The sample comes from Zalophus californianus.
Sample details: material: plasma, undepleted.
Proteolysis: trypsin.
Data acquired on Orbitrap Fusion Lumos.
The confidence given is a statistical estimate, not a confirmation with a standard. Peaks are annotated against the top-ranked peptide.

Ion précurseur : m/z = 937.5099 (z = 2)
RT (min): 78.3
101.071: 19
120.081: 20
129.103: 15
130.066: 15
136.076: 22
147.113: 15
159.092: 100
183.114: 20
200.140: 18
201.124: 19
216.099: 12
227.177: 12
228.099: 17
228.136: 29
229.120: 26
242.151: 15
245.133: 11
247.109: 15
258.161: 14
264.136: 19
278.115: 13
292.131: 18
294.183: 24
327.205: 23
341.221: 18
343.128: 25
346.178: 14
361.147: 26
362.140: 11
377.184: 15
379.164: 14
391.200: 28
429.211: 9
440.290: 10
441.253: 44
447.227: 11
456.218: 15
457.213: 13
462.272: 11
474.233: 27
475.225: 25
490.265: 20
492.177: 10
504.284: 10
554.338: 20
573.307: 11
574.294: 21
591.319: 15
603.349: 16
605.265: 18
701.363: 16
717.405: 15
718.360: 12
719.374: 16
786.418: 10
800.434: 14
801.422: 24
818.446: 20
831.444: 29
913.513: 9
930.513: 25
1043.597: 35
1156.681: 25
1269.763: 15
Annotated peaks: {"imm F": 120.081, "y1-H2O": 129.103, "imm Y": 136.076, "y1": 147.113, "a2": 201.124, "b2": 229.120, "y2": 294.183, "internal LVN": 327.205, "internal VNY": 377.184, "internal NYI": 391.200, "internal ILVN": 440.290, "y3": 441.253, "b5-H2O": 456.218, "y4": 554.338, "b6": 605.265, "y5": 717.405, "b8": 831.444, "y7": 930.513, "b10": 1043.597, "y9": 1156.681, "y10": 1269.763}
Call: LDSSAMLILVNYIFFK
Reliability: 99%
Modified residues: none
Calculated mass: 1873.0059 Da
Bond coverage: 11 of 15
Protein: Corticosteroid-binding globulin (LOC113909702, A0A6J2B4Q0)
Neutral mass: 1873.005 Da